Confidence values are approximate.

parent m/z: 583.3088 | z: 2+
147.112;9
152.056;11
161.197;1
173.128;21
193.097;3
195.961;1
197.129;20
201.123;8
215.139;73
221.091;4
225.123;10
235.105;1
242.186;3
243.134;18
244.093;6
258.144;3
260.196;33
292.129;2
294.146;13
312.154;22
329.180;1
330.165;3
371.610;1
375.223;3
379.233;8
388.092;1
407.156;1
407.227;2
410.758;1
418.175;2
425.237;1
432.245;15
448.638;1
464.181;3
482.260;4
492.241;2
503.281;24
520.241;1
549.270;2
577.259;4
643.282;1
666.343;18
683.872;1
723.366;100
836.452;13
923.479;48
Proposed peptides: {"ELSLGYAGDLK": "99%"}
Modifications: none; Cleavages seen: 9 of 10; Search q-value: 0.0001; From protein: RRM domain-containing protein (rbmx-2, Q18318); Position in protein: 17-27; Organism: Caenorhabditis elegans; Neutral mass: 1164.603 Da
Interpreted peaks:
mz,ion
147.112,y1
173.128,internal LS-CO
193.097,internal GY-CO
201.123,internal LS
215.139,a2
221.091,internal GY
225.123,b2-H2O
235.105,internal YA
242.186,y2-H2O
243.134,b2
244.093,internal AGD
258.144,internal SLG
260.196,y2
292.129,internal GYA
312.154,b3-H2O
330.165,b3
375.223,y3
407.156,internal YAGD
425.237,b4-H2O
432.245,y4
482.260,b5-H2O
503.281,y5
666.343,y6
723.366,y7
836.452,y8
923.479,y9

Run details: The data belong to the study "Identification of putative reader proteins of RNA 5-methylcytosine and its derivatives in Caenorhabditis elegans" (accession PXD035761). The sample comes from Caenorhabditis elegans. Experimental condition: material: whole worm lysate, RNA bait pulldown; time: gravid adult; medium: NGM plates with E. coli HB101. Protease used: trypsin. The data come from Q Exactive. Multiply charged fragments may be listed at their singly charged m/z, since the data were charge-deconvoluted.